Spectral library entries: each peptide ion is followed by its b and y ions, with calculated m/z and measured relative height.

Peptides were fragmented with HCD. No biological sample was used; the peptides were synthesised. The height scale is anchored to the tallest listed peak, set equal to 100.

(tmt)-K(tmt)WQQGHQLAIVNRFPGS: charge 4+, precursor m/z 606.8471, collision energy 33
- 106.050 : 1 "y1"
- 260.124 : 6 "y3"
- 294.218 : 2 "b1++"
- 408.573 : 11 "b6+++"
- 451.259 : 100 "b7+++"
- 488.954 : 35 "b8+++"
- 512.633 : 32 "b9+++"
- 515.316 : 5 "b4++"
- 543.827 : 21 "b5++"
- 550.328 : 4 "b10+++"
- 563.294 : 4 "y5"
- 612.356 : 68 "b6++"
- 621.365 : 3 "b12+++"
- 673.399 : 7 "b13+++"
- 676.385 : 19 "b7++"
- 677.337 : 17 "y6"
- 722.421 : 3 "b14+++"
- 732.927 : 6 "b8++"
- 768.446 : 10 "b9++"
- 776.405 : 34 "y7"
- 889.489 : 28 "y8"
- 960.526 : 34 "y9"
- 1073.610 : 14 "y10"
- 1201.669 : 2 "y11"

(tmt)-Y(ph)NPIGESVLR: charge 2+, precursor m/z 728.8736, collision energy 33
- 175.119 : 100 "y1"
- 288.203 : 23 "y2"
- 387.271 : 11 "y3"
- 473.200 : 34 "b1"
- 474.303 : 57 "y4"
- 587.243 : 72 "b2"
- 603.346 : 11 "y5"
- 660.367 : 67 "y6"
- 684.296 : 12 "b3"
- 773.452 : 5 "y7"
- 797.380 : 73 "b4"
- 854.401 : 17 "b5"
- 870.504 : 53 "y8"
- 983.444 : 40 "b6"
- 984.547 : 23 "y9"
- 1070.476 : 6 "b7"
- 1169.544 : 9 "b8"
- 1282.628 : 24 "b9"

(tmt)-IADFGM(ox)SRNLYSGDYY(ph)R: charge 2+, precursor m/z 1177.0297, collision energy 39
- 175.119 : 51 "y1"
- 343.254 : 49 "b1"
- 414.291 : 25 "b2"
- 418.149 : 9 "y2"
- 529.318 : 100 "b3"
- 581.212 : 87 "y3"
- 676.387 : 12 "b4"
- 693.796 : 5 "y10++"
- 696.239 : 5 "y4"
- 733.408 : 16 "b5"
- 737.312 : 4 "y11++"
- 753.260 : 10 "y5"
- 840.292 : 13 "y6"
- 1003.356 : 10 "y7"
- 1116.440 : 6 "y8"
- 1230.483 : 4 "y9"